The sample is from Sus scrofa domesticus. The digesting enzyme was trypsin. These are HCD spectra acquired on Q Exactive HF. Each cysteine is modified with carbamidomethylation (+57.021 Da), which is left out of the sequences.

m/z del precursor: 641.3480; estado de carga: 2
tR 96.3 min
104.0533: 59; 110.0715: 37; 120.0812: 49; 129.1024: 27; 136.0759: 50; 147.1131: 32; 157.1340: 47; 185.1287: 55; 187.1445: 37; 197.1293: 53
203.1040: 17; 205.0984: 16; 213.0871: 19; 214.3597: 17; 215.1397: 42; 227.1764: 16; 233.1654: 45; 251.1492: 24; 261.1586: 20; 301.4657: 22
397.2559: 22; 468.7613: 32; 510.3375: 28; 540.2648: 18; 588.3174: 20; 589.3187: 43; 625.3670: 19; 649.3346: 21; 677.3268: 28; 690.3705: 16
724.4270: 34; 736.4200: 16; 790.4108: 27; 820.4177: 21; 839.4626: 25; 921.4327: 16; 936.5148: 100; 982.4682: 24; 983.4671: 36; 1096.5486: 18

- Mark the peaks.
  147.1131	y1 +K
397.2559	y3 +HL
510.3375	y4 +L
625.3670	y5 +D
839.4626	y7 +DV
936.5148	y8 +P
468.7613	y8++
215.1397	b2 +IT
129.1024	y1-H2O
197.1293	b2-H2O
187.1445	a2
213.0871	internal PD
251.1492	internal LH
540.2648	internal PDVDL
677.3268	internal PDVDLH
104.0533	imm. M
110.0715	imm. H

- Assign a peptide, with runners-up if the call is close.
  ITMPDVDLHLK
Reliability: secure, 99%

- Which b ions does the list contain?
  b2.

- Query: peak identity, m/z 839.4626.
  The peak at m/z 839.4626 comes from y7, that is, the last 7 residues (DVDLHLK), charge 1+.

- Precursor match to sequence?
  Calc. m/z 641.3472, error +1.2 ppm.

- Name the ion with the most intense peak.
  That peak, m/z 936.5148, is y8: the last 8 residues (PDVDLHLK), charge 1+.